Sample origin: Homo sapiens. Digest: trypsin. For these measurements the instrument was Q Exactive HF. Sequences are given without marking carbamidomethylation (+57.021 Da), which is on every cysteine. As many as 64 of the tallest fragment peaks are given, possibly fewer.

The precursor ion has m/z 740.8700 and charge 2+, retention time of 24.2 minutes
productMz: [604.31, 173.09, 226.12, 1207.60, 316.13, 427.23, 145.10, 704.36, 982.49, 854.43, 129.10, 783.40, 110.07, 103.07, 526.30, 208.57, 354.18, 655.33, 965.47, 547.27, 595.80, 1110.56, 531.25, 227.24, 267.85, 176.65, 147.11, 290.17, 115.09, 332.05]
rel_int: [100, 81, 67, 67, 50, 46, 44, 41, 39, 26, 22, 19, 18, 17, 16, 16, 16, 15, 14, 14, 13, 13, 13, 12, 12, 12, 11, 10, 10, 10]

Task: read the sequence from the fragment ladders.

Given a precursor m/z of 740.8700 and a charge of 2+, the neutral mass equals 1479.725 Da.

From the C-terminus, the y series, with water plus one proton (19.018) as its origin:
y1 147.11: +128.09 = K
y2 290.17: +143.06 = E(+14.02)
y3 427.23: +137.06 = H
y4 526.30: +99.07 = V
y5 655.33: +129.03 = E
y6 783.40: +128.07 = Q
y7 854.43: +71.03 = A
y8 982.49: +128.06 = Q
y9 1110.56: +128.07 = Q
y10 1207.60: +97.04 = P
From the final y ion to the full peptide (MH+): 273.13 = perhaps C(+57.02) + L/I (order unknown)

That gives [273.13]PQQAQEVHE[+14.0157]K; these steps do not settle the rest.

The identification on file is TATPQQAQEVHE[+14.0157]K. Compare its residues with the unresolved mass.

273.13: TAT, 273.132 by calculation
The peptide's calculated mass is 1479.732 Da.

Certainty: 0.90
Fragment ions: immonium H = 110.07, y(1)-H2O = 129.10, a(2) = 145.10, y(1) = 147.11, b(2) = 173.09, internal PQ = 226.12, y(2) = 290.17, internal PQQ = 354.18, y(3) = 427.23, y(4) = 526.30, y(9)-NH3++ = 547.27, y(10)-NH3++ = 595.80, y(10)++ = 604.31, y(5) = 655.33, y(6) = 783.40, y(7) = 854.43, y(8)-NH3 = 965.47, y(8) = 982.49, y(9) = 1110.56, y(10) = 1207.60